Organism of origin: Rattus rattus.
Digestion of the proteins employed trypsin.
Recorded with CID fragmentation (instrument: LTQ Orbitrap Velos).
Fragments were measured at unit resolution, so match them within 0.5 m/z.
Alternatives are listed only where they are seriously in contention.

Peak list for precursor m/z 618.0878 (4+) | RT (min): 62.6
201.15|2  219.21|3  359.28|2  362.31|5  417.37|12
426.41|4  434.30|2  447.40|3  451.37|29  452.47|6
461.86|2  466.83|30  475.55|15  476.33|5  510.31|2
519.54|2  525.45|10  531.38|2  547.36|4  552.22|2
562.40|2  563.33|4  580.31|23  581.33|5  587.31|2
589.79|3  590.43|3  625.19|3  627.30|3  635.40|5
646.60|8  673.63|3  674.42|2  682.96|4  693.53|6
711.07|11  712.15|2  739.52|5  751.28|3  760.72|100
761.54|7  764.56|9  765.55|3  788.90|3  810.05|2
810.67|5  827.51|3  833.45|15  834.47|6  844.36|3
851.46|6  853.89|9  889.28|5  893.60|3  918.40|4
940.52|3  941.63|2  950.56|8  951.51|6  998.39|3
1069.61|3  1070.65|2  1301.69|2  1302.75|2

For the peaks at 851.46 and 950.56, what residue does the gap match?
The distance between the peaks is 99.10, which fits the residue mass of valine (V), 99.07.

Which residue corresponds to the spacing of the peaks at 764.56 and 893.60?
The separation is 129.04, consistent with glutamate (E) at residue mass 129.04.

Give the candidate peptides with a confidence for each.
(itraq8)-GLC(cam)ESVVEADLVEALEK(itraq8), probability 99%

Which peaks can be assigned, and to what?
- b1, 362.31
- y1, 451.37
- y1 isotope, 452.47
- b7²⁺, 525.45
- y2-H2O, 562.40
- y2, 580.31
- y2 isotope, 581.33
- b3, 635.40
- y9²⁺, 646.60
- b10²⁺, 682.96
- y3, 693.53
- y10²⁺, 711.07
- b11²⁺, 739.52
- y11²⁺, 760.72
- y4, 764.56
- y4 isotope, 765.55
- y12²⁺, 810.05
- b5-H2O, 833.45
- b5-H2O isotope, 834.47
- b5, 851.46
- y13²⁺ or b13²⁺, 853.89
- y5, 893.60
- b6, 950.56
- b6 isotope, 951.51